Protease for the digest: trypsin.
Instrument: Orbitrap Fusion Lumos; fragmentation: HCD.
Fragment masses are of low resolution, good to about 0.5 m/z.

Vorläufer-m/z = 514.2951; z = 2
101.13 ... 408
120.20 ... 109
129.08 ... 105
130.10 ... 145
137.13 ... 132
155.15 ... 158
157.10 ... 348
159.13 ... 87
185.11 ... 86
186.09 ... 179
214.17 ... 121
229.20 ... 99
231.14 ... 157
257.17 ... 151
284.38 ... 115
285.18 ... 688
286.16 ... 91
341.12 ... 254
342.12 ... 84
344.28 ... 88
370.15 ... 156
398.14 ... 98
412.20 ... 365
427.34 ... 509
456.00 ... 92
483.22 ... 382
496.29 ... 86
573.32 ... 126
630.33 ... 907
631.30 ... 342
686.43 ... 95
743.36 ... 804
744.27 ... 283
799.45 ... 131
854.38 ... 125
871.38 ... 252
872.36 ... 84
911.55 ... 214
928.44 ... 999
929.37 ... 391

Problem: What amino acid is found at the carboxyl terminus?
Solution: Lysine, written K.

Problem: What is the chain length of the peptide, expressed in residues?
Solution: It contains 9 residues.

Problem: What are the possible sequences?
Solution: VGQIFAAWK[+8.0142]
Match confidence: 0.99

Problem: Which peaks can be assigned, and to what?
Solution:
129.08  a2+
137.13  y1-H2O+
155.15  y1+
157.10  b2+
159.13  imm(W)
257.17  a3+
285.18  b3+
341.12  y2+
370.15  a4+
398.14  b4+
412.20  y3+
483.22  y4+
630.33  y5+
631.30  y5+ isotope
743.36  y6+
744.27  y6+ isotope
854.38  y7-NH3+
871.38  y7+
872.36  y7+ isotope
928.44  y8+
929.37  y8+ isotope